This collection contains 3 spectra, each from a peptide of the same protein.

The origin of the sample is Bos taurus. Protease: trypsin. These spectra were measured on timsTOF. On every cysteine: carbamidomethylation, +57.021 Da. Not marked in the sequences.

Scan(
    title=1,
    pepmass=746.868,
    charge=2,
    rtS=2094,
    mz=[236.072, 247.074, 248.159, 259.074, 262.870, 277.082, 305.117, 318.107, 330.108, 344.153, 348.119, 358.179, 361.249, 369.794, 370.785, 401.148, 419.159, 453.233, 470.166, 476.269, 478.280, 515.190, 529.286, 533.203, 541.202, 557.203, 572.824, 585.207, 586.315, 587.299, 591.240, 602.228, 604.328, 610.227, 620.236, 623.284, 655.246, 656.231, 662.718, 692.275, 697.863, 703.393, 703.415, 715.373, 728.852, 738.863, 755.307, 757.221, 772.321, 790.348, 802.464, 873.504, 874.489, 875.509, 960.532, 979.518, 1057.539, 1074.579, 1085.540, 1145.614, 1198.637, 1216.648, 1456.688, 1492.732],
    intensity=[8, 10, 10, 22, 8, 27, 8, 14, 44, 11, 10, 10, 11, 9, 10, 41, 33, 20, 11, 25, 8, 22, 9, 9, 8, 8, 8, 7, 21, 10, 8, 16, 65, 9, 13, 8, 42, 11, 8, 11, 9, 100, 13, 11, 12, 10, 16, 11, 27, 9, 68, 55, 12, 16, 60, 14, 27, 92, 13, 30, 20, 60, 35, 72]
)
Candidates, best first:
* EM[+15.9949]AANSAVVQDITK 0.99
Peak annotations: 248.159 = y2 +TK; 361.249 = y3 +I; 476.269 = y4 +D; 604.328 = y5 +Q; 703.393 = y6 +V; 802.464 = y7 +V; 873.504 = y8 +A; 960.532 = y9 +S; 1074.579 = y10 +N; 1145.614 = y11 +A; 1216.648 = y12 +A; 277.082 = b2 +EM[+15.9949]; 348.119 = b3 +A; 419.159 = b4 +A; 533.203 = b5 +N; 620.236 = b6 +S; 790.348 = b8 +AV; 586.315 = y5-H2O; 587.299 = y5-NH3; 1057.539 = y10-NH3; 529.286 = y10-NH3++; 1198.637 = y12-H2O; 259.074 = b2-H2O; 330.108 = b3-H2O; 401.148 = b4-H2O; 515.190 = b5-H2O; 602.228 = b6-H2O; 772.321 = b8-H2O; 1492.732 = parent; 344.153 = int(AANS)

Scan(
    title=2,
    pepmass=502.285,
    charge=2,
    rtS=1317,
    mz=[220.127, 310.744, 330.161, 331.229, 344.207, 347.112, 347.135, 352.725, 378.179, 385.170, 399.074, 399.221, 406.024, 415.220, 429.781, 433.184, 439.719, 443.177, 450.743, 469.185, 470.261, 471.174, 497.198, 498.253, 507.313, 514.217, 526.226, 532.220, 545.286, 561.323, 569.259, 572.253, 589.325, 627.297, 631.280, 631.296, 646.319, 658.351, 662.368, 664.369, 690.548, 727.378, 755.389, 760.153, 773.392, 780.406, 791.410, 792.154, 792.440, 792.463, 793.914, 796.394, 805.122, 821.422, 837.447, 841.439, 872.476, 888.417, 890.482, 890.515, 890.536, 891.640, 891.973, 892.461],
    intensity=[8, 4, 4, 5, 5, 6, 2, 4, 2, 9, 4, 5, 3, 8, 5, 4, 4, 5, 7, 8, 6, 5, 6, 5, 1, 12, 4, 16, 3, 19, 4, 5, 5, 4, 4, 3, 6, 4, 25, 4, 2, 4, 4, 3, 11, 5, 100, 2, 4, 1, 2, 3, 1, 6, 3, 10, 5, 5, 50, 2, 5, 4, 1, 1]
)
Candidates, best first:
* IVETTEALK 0.99
Peak annotations: 331.229 = y3 +ALK; 561.323 = y5 +TE; 662.368 = y6 +T; 791.410 = y7 +E; 890.482 = y8 +V; 773.392 = y7-H2O; 872.476 = y8-H2O; 330.161 = int(VET)

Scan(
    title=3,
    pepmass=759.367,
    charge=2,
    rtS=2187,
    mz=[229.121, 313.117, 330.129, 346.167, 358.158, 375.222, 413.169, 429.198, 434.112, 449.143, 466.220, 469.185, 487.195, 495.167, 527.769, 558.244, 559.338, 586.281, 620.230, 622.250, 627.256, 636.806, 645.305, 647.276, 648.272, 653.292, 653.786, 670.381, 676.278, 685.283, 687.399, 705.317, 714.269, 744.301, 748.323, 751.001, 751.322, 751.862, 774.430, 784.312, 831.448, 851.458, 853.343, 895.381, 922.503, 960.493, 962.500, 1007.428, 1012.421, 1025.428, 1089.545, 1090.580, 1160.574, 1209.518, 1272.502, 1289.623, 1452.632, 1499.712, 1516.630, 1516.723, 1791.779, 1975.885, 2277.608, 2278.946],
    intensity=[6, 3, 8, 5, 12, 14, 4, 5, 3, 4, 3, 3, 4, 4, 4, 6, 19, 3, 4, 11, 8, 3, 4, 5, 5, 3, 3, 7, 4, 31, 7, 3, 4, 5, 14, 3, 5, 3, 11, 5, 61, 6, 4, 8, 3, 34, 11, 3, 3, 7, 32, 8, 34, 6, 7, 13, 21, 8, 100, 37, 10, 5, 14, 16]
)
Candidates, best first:
* VEEAEEGSQALDLK 0.99
Peak annotations: 375.222 = y3 +DLK; 559.338 = y5 +AL; 687.399 = y6 +Q; 774.430 = y7 +S; 831.448 = y8 +G; 960.493 = y9 +E; 1089.545 = y10 +E; 1160.574 = y11 +A; 1289.623 = y12 +E; 645.305 = y12++; 229.121 = b2 +VE; 358.158 = b3 +E; 429.198 = b4 +A; 558.244 = b5 +E; 744.301 = b7 +EG; 670.381 = y6-NH3; 636.806 = y12-NH3++; 1012.421 = b10-H2O; 330.129 = int(EEA)

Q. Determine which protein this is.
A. A-kinase anchoring protein 12 (AKAP12, A0A3Q1MSB2).